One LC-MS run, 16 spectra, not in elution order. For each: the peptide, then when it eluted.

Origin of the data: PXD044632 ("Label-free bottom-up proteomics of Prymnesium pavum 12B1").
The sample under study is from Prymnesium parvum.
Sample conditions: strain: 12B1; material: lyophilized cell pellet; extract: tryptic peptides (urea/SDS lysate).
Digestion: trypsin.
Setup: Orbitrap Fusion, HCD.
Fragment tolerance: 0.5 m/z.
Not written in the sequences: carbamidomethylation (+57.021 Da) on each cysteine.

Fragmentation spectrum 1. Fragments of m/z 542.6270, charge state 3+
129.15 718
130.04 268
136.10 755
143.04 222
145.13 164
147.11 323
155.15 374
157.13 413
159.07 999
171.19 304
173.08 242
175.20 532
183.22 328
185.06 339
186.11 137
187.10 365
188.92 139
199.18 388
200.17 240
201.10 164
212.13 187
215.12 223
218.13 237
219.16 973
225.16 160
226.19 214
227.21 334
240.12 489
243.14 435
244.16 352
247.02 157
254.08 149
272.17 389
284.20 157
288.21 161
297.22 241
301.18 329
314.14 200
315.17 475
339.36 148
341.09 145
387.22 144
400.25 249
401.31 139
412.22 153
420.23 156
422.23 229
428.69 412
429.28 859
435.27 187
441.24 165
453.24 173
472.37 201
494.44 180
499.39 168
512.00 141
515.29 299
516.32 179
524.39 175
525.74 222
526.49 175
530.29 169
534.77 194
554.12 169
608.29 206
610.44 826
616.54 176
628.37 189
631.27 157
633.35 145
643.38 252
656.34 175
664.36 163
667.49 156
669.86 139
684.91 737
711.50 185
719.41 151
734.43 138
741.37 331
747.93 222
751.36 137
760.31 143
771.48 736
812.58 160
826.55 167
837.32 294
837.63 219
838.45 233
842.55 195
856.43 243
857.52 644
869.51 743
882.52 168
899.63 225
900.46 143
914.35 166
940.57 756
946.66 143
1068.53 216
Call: GSLGGWQAGTTPLKPR
How sure: very high
Other candidates: none in contention
Assignments: {"y1": 175.20, "y2": 272.17, "y3": 400.25, "y5": 610.44, "y6": 711.50, "y7": 812.58, "y8": 869.51, "y8²⁺": 435.27, "y9": 940.57, "y10": 1068.53, "y10²⁺": 534.77, "y12²⁺": 656.34, "y13²⁺": 684.91, "y14²⁺": 741.37, "b2": 145.13, "b4": 315.17, "y1-H2O": 157.13, "b3-H2O": 240.12, "a6": 530.29, "imm(W)": 159.07}
tR = 65.7 min

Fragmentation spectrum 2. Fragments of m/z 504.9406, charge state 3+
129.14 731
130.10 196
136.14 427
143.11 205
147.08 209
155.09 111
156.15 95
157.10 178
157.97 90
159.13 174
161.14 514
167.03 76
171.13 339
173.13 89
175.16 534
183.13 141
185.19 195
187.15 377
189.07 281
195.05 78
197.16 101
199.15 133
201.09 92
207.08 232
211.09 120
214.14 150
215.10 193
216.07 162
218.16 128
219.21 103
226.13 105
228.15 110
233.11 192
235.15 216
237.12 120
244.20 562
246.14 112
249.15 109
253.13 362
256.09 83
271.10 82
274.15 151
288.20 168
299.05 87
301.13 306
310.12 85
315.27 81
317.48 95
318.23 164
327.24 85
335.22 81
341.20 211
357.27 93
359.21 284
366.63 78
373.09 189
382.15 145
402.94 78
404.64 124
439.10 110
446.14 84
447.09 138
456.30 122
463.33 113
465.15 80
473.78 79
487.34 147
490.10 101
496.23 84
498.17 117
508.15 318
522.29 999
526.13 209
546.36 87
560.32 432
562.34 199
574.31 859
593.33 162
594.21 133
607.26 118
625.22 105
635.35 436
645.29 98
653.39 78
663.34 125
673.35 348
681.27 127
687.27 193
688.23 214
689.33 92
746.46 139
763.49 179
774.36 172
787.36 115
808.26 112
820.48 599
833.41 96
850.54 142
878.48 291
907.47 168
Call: VKGGGYTSQIYAIR
How sure: very high
Other candidates: none in contention
Assignments: {"y1": 175.16, "y2": 288.20, "y3": 359.21, "y4": 522.29, "y5": 635.35, "y6": 763.49, "y7": 850.54, "b2": 228.15, "b3²⁺": 143.11, "b6": 562.34, "b7": 663.34, "b9": 878.48, "b10²⁺": 496.23, "y1-H2O": 157.10, "y3-H2O": 341.20, "y6-NH3": 746.46, "b2-NH3": 211.09, "b8-H2O²⁺": 366.63, "imm(Y)": 136.14}
tR = 58.9 min

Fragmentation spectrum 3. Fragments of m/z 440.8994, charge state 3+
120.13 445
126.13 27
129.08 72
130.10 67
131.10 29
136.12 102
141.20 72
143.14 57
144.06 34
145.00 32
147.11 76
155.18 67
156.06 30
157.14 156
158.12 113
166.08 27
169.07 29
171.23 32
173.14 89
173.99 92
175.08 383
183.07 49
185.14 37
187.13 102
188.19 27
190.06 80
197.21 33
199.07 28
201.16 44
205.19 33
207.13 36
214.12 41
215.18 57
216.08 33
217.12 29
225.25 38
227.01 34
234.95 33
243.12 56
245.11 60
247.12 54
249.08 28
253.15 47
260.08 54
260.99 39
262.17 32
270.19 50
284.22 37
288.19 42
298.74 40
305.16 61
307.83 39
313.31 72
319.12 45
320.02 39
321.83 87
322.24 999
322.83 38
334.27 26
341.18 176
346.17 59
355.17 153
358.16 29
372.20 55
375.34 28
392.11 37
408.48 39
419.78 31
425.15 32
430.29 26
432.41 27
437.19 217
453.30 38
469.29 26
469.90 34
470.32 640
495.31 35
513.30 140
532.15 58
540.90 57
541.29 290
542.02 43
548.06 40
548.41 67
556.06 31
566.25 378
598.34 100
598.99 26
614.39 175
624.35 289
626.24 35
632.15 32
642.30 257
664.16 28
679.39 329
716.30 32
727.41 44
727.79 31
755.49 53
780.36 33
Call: RLAEATLEDFR
How sure: very high
Other candidates: none in contention
Assignments: {"y1": 175.08, "y2": 322.24, "y3": 437.19, "y4": 566.25, "y5": 679.39, "y6": 780.36, "b2": 270.19, "b3": 341.18, "b4": 470.32, "b5": 541.29, "b6": 642.30, "b6²⁺": 321.83, "b7": 755.49, "y1-H2O": 157.14, "b6-H2O": 624.35, "a1": 129.08, "imm(F)": 120.13}
tR = 65.9 min

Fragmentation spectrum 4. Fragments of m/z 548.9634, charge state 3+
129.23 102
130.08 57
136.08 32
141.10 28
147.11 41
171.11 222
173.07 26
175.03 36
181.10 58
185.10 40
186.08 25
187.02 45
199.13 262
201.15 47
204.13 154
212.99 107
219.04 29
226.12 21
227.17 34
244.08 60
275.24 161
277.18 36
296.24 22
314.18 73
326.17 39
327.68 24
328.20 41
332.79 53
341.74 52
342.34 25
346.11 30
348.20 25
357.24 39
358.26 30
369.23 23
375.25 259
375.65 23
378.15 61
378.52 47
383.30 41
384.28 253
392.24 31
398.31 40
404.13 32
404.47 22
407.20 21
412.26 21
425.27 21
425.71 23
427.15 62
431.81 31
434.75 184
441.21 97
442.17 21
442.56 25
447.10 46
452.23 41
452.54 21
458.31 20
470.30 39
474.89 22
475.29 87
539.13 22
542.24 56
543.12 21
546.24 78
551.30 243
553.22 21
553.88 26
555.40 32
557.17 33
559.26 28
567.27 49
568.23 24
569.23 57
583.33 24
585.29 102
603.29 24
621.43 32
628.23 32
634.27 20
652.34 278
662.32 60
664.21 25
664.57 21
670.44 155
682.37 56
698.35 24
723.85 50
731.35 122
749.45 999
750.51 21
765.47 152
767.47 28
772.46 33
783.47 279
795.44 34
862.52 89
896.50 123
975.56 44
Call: TPDLDKLIPTFEAGK
How sure: very high
Other candidates: none in contention
Assignments: {"y1": 147.11, "y2": 204.13, "y3": 275.24, "y5": 551.30, "y6": 652.34, "y7": 749.45, "y7²⁺": 375.25, "y8": 862.52, "y8²⁺": 431.81, "y14²⁺": 772.46, "b2": 199.13, "b3": 314.18, "b4": 427.15, "b5": 542.24, "b6": 670.44, "b7": 783.47, "b8": 896.50, "y7-H2O": 731.35, "b2-H2O": 181.10, "b7-H2O": 765.47, "a2": 171.11, "y1-H2O or y3-H2O²⁺": 129.23, "b5 13C": 543.12, "y7 13C": 750.51}
tR = 99.4 min

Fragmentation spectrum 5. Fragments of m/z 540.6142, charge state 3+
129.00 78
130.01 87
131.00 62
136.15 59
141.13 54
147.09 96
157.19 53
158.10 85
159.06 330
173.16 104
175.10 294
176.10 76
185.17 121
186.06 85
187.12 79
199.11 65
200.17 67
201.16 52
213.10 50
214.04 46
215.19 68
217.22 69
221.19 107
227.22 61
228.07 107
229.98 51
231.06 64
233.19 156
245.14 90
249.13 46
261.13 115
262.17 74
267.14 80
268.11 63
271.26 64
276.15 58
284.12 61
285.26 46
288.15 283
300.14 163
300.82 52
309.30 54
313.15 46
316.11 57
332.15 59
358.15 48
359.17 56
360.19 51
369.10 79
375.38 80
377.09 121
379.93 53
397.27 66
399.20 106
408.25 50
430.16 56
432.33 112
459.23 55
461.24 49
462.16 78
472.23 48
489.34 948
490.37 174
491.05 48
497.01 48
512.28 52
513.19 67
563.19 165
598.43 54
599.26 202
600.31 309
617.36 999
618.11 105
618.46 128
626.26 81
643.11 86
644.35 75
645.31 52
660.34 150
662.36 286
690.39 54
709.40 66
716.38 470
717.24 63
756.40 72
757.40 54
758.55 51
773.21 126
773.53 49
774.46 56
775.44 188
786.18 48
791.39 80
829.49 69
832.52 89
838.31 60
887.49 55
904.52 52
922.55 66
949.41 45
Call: FNDEATILVQGGSLR
How sure: very high
Other candidates: none in contention
Assignments: {"y1": 175.10, "y2": 288.15, "y4": 432.33, "y5": 489.34, "y6": 617.36, "y7": 716.38, "y8": 829.49, "b3": 377.09, "b7": 791.39, "b8": 904.52, "y1-NH3": 158.10, "y6-H2O": 599.26, "y6-NH3": 600.31, "b6-H2O": 660.34, "y5²⁺ or b2-NH3": 245.14, "y5 13C": 490.37, "y7 13C": 717.24}
tR = 86.8 min

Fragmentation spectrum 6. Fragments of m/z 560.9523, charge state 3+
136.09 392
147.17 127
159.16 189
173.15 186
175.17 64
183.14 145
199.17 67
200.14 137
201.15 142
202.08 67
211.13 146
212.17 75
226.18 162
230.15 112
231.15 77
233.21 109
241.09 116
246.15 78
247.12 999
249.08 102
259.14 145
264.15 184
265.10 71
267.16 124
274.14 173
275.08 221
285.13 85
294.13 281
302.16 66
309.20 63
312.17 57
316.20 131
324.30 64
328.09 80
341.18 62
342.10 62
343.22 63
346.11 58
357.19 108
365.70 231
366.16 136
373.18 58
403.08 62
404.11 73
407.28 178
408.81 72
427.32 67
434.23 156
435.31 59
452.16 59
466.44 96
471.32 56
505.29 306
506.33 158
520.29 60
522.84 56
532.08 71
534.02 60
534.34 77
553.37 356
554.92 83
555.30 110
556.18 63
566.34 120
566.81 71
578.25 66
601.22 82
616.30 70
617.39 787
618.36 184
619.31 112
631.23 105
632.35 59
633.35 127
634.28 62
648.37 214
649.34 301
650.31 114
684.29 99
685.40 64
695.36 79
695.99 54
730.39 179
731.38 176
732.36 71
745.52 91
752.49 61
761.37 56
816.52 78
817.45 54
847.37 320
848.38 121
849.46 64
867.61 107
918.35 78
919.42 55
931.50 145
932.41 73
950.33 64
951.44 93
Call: QYEESLDAKPLLM[Oxidation]K
How sure: very high
Other candidates: none in contention
Assignments: {"y1": 147.17, "y2": 294.13, "y3": 407.28, "y4": 520.29, "y5": 617.39, "y6": 745.52, "y7": 816.52, "y7²⁺": 408.81, "y8": 931.50, "y8²⁺": 466.44, "y9²⁺": 522.84, "y10²⁺": 566.34, "y11²⁺": 631.23, "y12²⁺": 695.36, "b2-H2O": 274.14, "b2-NH3": 275.08, "b3-NH3": 404.11, "b7-H2O": 847.37, "a2": 264.15, "precursor-H2O³⁺": 555.30, "imm(Y)": 136.09, "y5 13C": 618.36, "b7-H2O 13C": 848.38, "y8 13C": 932.41}
tR = 62.4 min

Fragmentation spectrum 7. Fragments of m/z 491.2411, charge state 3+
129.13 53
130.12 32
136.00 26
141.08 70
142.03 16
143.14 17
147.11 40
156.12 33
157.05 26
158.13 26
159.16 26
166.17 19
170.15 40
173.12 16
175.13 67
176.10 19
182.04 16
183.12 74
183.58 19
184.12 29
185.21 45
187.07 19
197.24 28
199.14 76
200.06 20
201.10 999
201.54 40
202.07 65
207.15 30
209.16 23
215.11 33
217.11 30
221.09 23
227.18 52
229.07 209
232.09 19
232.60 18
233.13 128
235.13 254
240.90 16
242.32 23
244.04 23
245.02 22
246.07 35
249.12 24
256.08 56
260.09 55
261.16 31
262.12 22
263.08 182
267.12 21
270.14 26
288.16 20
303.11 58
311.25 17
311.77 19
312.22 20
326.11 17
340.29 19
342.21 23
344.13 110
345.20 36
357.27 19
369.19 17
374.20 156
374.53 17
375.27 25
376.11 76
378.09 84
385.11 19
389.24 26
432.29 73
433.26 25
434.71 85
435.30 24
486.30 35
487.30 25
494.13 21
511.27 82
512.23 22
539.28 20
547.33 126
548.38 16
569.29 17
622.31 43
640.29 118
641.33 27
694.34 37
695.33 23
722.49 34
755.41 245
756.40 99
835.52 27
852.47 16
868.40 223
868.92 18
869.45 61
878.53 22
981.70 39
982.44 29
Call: DLDFILDEHAAGR
How sure: very high
Other candidates: none in contention
Assignments: {"y1": 175.13, "y3": 303.11, "y4": 374.20, "y5": 511.27, "y6": 640.29, "y7": 755.41, "y7²⁺": 378.09, "y8": 868.40, "y8²⁺": 434.71, "b2": 229.07, "b3": 344.13, "y2-NH3": 215.11, "a2": 201.10, "y5 13C": 512.23, "y6 13C": 641.33, "y7 13C": 756.40}
tR = 88.8 min

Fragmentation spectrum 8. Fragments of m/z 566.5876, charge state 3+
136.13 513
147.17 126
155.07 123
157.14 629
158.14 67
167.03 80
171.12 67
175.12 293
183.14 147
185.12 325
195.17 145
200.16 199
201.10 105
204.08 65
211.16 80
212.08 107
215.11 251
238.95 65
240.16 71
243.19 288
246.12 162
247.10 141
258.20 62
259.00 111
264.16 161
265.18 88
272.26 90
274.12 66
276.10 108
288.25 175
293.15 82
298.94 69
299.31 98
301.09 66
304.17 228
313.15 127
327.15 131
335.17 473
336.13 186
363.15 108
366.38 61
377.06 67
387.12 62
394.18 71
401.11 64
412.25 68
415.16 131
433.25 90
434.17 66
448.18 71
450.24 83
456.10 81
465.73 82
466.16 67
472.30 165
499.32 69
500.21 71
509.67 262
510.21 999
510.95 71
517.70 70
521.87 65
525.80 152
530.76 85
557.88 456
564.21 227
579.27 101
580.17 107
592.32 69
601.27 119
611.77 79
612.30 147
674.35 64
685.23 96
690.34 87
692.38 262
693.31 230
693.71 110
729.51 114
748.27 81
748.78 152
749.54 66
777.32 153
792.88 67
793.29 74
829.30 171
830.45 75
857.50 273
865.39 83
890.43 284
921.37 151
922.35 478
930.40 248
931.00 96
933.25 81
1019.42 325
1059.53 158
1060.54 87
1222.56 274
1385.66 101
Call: LAQYYETHQMEER
How sure: very high
Other candidates: none in contention
Assignments: {"y1": 175.12, "y2": 304.17, "y3": 433.25, "y4": 564.21, "y5": 692.38, "y6": 829.30, "y7": 930.40, "y7²⁺": 465.73, "y8": 1059.53, "y9": 1222.56, "y9²⁺": 611.77, "y10": 1385.66, "y12²⁺": 792.88, "b2": 185.12, "b3": 313.15, "y5-H2O": 674.35, "b2-H2O": 167.03, "a2 or y1-H2O": 157.14, "y6²⁺ or y3-H2O": 415.16, "imm(Y)": 136.13, "y6 13C": 830.45, "y8 13C": 1060.54}
tR = 46.1 min

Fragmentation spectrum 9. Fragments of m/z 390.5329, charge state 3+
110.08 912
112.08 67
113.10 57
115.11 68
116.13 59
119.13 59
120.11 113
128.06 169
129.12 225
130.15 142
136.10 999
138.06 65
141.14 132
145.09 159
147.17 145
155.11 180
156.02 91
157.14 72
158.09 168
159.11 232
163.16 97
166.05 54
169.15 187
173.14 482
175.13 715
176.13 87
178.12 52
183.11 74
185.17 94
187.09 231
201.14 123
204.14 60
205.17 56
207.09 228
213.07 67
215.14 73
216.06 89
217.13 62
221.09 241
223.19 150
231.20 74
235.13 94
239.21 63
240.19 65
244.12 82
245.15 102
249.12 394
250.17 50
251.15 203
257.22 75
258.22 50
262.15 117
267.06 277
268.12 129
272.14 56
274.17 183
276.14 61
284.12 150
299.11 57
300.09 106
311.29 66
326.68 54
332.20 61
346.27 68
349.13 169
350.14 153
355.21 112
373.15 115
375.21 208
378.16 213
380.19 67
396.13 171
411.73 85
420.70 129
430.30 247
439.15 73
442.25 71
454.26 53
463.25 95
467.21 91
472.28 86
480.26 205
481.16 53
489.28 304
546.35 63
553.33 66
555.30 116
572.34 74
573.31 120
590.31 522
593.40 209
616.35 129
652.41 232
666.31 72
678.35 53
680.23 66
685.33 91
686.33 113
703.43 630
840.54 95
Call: AEEHLTNTVR
How sure: very high
Other candidates: none in contention
Assignments: {"y1": 175.13, "y2": 274.17, "y3": 375.21, "y4": 489.28, "y4²⁺": 245.15, "y5": 590.31, "y6": 703.43, "y7": 840.54, "y7²⁺": 420.70, "b2": 201.14, "b4": 467.21, "y1-NH3": 158.09, "y4-NH3": 472.28, "y5-H2O": 572.34, "b2-H2O": 183.11, "a2": 173.14, "imm(H)": 110.08}
tR = 19.5 min

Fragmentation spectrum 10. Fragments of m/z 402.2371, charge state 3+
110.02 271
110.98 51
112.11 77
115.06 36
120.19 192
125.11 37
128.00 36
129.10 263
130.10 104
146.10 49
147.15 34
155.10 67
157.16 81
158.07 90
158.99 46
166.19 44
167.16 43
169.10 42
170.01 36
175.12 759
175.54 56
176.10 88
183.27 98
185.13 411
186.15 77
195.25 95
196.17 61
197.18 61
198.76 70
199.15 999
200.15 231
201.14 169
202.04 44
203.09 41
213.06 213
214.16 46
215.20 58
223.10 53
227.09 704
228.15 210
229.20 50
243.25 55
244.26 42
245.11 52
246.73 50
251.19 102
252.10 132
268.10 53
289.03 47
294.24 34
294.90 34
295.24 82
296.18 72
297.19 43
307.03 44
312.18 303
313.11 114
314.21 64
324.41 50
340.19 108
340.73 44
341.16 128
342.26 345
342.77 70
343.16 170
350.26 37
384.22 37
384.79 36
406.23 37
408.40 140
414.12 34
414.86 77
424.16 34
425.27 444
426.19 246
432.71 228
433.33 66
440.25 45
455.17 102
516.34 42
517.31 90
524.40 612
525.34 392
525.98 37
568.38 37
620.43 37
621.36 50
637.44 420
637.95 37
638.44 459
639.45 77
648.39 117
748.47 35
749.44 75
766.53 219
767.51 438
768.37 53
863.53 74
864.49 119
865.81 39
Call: LLDPELVLHR
How sure: very high
Other candidates: none in contention
Assignments: {"y1": 175.12, "y2": 312.18, "y3": 425.27, "y4": 524.40, "y5": 637.44, "y6": 766.53, "y7": 863.53, "y7²⁺": 432.71, "b2": 227.09, "b3": 342.26, "b5": 568.38, "b6²⁺": 341.16, "y1-H2O": 157.16, "y1-NH3": 158.07, "y2-NH3": 295.24, "a2": 199.15, "imm(H)": 110.02}
tR = 81.0 min

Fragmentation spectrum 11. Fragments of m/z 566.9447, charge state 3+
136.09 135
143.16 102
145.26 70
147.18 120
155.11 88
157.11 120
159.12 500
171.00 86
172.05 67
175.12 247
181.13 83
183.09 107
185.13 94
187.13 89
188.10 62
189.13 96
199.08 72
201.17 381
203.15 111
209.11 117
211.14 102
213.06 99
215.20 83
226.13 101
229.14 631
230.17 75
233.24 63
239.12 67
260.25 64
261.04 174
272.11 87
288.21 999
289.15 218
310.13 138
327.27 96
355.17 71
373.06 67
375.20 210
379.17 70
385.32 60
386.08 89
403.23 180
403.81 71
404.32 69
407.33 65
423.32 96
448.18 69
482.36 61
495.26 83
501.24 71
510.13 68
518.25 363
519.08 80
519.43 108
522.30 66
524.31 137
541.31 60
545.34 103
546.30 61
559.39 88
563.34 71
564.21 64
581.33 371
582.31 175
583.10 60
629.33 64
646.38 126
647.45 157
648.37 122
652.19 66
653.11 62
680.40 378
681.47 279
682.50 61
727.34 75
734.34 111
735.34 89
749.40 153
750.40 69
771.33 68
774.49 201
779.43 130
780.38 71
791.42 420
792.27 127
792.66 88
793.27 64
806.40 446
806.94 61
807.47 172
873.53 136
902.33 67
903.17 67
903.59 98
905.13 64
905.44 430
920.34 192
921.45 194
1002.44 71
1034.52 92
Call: SALTHAVVEGSEDDIR
How sure: very high
Other candidates: none in contention
Assignments: {"y1": 175.12, "y2": 288.21, "y3": 403.23, "y4": 518.25, "y5": 647.45, "y6": 734.34, "y7": 791.42, "y8": 920.34, "y15²⁺": 806.40, "b2": 159.12, "b3": 272.11, "b6": 581.33, "b7": 680.40, "b8": 779.43, "y1-H2O": 157.11, "y3-H2O": 385.32, "y5-H2O": 629.33, "y9-NH3": 1002.44, "b4-H2O": 355.17, "b6-H2O": 563.34, "b11-H2O": 1034.52, "y4 13C": 519.08, "b6 13C": 582.31, "b8 13C": 780.38, "y7 13C": 792.27}
tR = 59.6 min

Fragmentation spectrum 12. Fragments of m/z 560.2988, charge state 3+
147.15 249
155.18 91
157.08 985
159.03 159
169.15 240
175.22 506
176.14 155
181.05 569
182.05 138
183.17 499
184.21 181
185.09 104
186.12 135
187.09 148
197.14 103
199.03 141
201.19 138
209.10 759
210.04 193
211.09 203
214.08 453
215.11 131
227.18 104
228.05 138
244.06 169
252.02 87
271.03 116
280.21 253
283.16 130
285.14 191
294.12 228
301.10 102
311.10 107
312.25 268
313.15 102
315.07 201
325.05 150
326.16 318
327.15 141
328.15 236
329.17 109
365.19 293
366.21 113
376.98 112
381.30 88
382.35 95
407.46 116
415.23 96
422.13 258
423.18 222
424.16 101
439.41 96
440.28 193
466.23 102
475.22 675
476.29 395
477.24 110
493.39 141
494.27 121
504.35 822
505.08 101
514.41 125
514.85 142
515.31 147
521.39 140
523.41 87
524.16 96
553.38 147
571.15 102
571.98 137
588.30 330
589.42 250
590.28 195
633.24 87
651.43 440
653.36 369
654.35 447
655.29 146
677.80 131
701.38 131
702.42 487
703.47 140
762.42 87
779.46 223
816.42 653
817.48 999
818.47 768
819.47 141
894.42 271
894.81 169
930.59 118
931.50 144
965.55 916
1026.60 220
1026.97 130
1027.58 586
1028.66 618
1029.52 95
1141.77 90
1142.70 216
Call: EPVGGVNPIDLIYHR
How sure: very high
Other candidates: none in contention
Assignments: {"y1": 175.22, "y2": 312.25, "y3": 475.22, "y4": 588.30, "y5": 701.38, "y6": 816.42, "y8": 1026.60, "b2": 227.18, "b3": 326.16, "b5": 440.28, "b7": 653.36, "y1-H2O": 157.08, "y2-H2O": 294.12, "b2-H2O": 209.10, "b4-H2O": 365.19}
tR = 96.2 min

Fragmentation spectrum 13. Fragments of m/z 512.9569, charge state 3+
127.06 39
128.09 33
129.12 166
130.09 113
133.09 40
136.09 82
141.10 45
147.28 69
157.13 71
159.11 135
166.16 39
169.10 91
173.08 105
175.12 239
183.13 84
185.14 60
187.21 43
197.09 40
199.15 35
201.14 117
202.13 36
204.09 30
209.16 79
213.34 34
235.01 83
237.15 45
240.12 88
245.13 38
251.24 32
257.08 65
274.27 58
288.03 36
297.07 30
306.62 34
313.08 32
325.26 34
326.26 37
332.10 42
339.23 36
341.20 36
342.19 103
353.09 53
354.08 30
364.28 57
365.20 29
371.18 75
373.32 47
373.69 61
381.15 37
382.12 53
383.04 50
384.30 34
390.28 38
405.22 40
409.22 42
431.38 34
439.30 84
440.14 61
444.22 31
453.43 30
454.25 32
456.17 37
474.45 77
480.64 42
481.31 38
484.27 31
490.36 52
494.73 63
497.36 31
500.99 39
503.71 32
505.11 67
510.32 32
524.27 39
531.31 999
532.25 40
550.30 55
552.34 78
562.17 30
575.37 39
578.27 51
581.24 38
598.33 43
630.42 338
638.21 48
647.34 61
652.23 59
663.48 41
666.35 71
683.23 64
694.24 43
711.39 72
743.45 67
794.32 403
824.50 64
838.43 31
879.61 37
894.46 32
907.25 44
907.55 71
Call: FPHVAGGQLVGTVVR
How sure: very high
Other candidates: none in contention
Assignments: {"y1": 175.12, "y2": 274.27, "y3": 373.32, "y5": 531.31, "y6": 630.42, "y7": 743.45, "b2": 245.13, "b3": 382.12, "b4": 481.31, "b5": 552.34, "b7": 666.35, "b8": 794.32, "b9": 907.55}
tR = 77.7 min

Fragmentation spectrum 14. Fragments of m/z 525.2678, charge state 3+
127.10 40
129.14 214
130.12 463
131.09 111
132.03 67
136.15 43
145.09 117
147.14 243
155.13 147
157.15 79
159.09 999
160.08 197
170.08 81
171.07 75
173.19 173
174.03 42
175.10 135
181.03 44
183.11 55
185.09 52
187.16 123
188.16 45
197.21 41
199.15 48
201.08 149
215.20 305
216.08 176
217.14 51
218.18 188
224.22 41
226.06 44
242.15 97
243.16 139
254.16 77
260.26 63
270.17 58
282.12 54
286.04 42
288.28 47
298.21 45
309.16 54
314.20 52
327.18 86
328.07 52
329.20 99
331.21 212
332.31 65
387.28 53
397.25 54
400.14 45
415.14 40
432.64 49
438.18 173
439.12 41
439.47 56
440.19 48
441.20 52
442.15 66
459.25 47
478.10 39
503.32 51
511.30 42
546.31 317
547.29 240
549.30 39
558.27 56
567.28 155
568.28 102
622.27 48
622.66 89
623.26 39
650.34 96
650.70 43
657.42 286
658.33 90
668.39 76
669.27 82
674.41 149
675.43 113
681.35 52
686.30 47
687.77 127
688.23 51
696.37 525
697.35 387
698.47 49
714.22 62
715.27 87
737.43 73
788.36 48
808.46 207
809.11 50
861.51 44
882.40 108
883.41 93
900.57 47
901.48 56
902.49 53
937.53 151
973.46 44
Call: EAVREEWQSQLAK
How sure: very high
Other candidates: none in contention
Assignments: {"y1": 147.14, "y2": 218.18, "y3": 331.21, "y4": 459.25, "y5": 546.31, "y6": 674.41, "y11²⁺": 687.77, "b2": 201.08, "b7": 900.57, "b9²⁺": 558.27, "b10²⁺": 622.66, "y1-H2O": 129.14, "y1-NH3": 130.12, "y3-NH3": 314.20, "b2-H2O": 183.11, "b3-H2O": 282.12, "b4-H2O": 438.18, "b5-H2O": 567.28, "b6-H2O": 696.37, "b7-H2O": 882.40, "a2": 173.19, "imm(W)": 159.09, "b4-H2O 13C": 439.12}
tR = 54.9 min

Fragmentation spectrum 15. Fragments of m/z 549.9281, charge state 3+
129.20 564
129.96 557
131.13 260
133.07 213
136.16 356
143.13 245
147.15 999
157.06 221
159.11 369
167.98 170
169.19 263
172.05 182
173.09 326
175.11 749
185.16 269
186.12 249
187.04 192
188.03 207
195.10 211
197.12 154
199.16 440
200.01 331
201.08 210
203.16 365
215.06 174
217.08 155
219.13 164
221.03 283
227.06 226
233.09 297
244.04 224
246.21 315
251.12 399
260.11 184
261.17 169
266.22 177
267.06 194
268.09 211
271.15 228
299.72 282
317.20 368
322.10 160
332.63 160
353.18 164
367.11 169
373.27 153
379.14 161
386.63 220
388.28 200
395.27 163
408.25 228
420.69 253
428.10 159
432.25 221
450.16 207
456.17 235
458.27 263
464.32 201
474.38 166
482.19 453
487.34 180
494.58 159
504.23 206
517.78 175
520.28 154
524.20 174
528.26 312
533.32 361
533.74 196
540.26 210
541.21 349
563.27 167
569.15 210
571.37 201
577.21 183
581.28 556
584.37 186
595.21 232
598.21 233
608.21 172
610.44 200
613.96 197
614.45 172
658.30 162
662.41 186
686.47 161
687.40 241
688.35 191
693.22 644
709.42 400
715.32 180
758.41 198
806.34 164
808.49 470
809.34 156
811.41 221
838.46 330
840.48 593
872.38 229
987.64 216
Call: SAGHEVQVFCTDAVK
How sure: very high
Other candidates: none in contention
Assignments: {"y1": 147.15, "y2": 246.21, "y3": 317.20, "y4": 432.25, "y5": 533.32, "y6": 693.22, "y7": 840.48, "y7²⁺": 420.69, "b2": 159.11, "b4": 353.18, "b5": 482.19, "b6": 581.28, "b7": 709.42, "b8": 808.49, "y1-H2O": 129.20, "b6-H2O": 563.27, "b8 13C": 809.34}
tR = 55.7 min

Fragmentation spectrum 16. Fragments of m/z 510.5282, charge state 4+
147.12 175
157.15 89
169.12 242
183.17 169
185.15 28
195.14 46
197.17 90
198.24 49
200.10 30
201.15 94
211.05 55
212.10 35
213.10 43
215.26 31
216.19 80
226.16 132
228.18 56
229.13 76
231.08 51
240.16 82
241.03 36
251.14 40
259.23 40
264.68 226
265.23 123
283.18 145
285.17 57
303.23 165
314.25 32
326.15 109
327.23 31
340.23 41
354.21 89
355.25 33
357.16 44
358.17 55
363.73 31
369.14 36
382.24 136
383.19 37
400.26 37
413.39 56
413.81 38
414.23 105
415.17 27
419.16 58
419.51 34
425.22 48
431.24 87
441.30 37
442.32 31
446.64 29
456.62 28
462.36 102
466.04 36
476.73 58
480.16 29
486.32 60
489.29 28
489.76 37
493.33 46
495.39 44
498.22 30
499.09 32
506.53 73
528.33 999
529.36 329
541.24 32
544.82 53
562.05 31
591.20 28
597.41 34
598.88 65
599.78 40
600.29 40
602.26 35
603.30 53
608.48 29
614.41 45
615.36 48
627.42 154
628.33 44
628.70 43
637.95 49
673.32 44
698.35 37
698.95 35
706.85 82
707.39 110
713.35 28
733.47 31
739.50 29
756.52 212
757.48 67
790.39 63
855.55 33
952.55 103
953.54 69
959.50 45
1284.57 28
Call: KVEEKEESKPVEVPQGVK
How sure: very high
Other candidates: none in contention
Assignments: {"y1": 147.12, "y3": 303.23, "y4": 431.24, "y4²⁺": 216.19, "y5": 528.33, "y5²⁺": 264.68, "y6": 627.42, "y8": 855.55, "y9": 952.55, "b3": 357.16, "b4": 486.32, "b5": 614.41, "b8": 959.50, "b12²⁺": 706.85, "y2-NH3": 229.13, "y3-H2O": 285.17, "y4-NH3": 414.23, "b3-NH3": 340.23, "y7 or b13²⁺": 756.52, "y4-NH3 13C": 415.17, "y5 13C": 529.36, "y6 13C": 628.33, "y9 13C": 953.54}
tR = 27.9 min